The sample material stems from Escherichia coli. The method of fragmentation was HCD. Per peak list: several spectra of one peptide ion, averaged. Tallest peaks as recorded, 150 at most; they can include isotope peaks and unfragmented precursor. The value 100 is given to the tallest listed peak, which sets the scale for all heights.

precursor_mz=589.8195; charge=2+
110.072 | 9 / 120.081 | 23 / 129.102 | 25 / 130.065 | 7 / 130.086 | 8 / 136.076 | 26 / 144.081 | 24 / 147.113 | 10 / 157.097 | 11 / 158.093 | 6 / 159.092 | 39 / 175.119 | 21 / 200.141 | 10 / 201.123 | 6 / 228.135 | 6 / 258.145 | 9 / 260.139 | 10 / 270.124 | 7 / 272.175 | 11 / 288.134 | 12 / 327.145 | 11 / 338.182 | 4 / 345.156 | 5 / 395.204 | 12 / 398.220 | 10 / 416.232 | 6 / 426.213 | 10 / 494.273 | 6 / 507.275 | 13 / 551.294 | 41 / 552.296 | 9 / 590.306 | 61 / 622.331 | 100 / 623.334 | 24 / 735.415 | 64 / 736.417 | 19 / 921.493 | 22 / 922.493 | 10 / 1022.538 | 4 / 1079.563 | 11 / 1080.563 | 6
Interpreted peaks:
y1 175.119
y2 338.182
y3 395.204
y4 494.273
y5 551.294
y6 622.331
y7 735.415
y8 921.493
y9 1022.538
y10 1079.563
b2 157.097
b3 258.145
y1-NH3 158.093
b4-H2O 426.213
a2 129.102
int(AGV) 228.135
int(TW-CO) 260.139
int(TW-H2O) 270.124
int(TW) 288.134
int(GTW-H2O) 327.145
int(GTW) 345.156
imm Y 136.076
imm W 159.092
y5 iso1 552.296
y6 iso1 623.334
y7 iso1 736.417
y8 iso1 922.493
y10 iso1 1080.563
Sequence: VGTWIAGVGYR
Probability correct: 99%
Modifications: none
Molecular formula: C55H83N15O14
Calculated monoisotopic mass: 1177.6244 Da
Explained intensity: 73%
Bonds covered: 10 of 10
Residues whose order the peaks leave open: none